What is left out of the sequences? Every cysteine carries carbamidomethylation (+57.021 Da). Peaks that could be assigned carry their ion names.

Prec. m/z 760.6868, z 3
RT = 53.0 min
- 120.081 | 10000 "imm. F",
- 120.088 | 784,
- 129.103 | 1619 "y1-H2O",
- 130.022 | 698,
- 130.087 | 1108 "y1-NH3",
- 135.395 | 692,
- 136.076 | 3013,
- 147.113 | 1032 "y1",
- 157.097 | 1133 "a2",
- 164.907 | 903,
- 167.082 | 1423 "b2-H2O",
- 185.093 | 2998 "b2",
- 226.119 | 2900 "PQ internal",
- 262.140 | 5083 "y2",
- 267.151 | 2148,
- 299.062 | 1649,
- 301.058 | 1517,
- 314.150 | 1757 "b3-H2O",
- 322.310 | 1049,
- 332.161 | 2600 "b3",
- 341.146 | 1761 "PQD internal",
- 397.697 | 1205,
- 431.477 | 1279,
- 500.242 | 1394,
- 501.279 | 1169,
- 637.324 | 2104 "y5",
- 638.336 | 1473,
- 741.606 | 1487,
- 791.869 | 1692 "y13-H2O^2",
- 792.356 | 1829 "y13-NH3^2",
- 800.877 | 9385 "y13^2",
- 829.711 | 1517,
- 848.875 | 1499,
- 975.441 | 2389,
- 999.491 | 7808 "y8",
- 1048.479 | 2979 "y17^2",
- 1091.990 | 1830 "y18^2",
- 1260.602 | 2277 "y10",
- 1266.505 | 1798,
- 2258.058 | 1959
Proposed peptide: PSFFSNPQDFNPQHFLDDK (confidence 0.99)
Monoisotopic mass: 2279.0283 Da
Bonds covered: 9 of 18
Protein match: Cytochrome P450 2A7 (CYP2A7, P20853)
Protein's organism: Homo sapiens
Neutral mass: 2279.039 Da

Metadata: The analysed material came from Homo sapiens. Fragmentation | HCD.